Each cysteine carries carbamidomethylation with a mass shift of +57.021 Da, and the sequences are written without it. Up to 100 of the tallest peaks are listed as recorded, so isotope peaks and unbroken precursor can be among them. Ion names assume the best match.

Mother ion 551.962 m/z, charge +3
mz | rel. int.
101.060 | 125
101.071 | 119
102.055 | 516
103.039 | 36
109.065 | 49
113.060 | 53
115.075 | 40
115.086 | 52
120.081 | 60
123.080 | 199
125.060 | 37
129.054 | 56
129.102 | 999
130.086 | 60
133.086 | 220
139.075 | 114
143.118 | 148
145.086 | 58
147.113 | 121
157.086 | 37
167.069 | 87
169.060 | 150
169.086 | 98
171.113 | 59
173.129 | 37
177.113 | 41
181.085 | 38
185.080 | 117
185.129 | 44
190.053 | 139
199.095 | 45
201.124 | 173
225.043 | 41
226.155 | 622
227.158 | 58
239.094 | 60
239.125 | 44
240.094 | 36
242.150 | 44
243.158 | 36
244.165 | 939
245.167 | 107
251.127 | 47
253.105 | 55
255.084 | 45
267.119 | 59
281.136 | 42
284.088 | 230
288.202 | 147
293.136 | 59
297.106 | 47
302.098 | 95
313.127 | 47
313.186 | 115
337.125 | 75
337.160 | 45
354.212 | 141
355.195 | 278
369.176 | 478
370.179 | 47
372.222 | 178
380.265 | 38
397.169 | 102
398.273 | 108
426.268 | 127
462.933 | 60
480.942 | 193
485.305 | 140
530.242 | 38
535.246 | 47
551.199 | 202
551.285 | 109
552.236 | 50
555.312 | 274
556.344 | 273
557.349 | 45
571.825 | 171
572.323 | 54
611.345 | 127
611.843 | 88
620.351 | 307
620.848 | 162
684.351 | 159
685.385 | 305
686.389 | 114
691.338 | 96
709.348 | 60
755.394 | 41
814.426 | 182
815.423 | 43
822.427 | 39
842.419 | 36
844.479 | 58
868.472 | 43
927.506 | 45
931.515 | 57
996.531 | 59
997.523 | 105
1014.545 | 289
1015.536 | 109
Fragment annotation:
y1 147.113
y2 244.165
y3 372.222
y4 485.305
y4++ 243.158
y5 556.344
y6 685.385
y7 814.426
y8 927.506
y9 1014.545
y10++ 571.825
y11++ 620.351
b3 302.098
y1-H2O 129.102
y1-NH3 130.086
y2-H2O 226.155
y3-H2O 354.212
y3-NH3 355.195
y9-H2O 996.531
y9-NH3 997.523
y11-H2O++ 611.345
b2-H2O 169.060
b3-H2O 284.088
b4-H2O 397.169
b7-H2O 709.348
b8-H2O 822.427
a1 102.055
internal PKS 313.186
internal LPKS 426.268
internal PKSLE 555.312
internal PKSLEE 684.351
Q immonium 101.071
y2-H2O 13C 227.158
y2 13C 245.167
y5 13C 557.349
y10++ 13C 572.323
y11-H2O++ 13C 611.843
y11++ 13C 620.848
y6 13C 686.389
y7 13C 815.423
Sequence: EGDLPKSLEEAIQPK (50%); EGDIPKSLEEAIQPK (50%)
Leucine and isoleucine cannot be told apart here.
Measured neutral mass: 1652.864 Da

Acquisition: Origin (species): Homo sapiens. Experimental condition: material: ejaculated spermatozoa. Protein cleavage by trypsin. MS2 fragmentation method: HCD.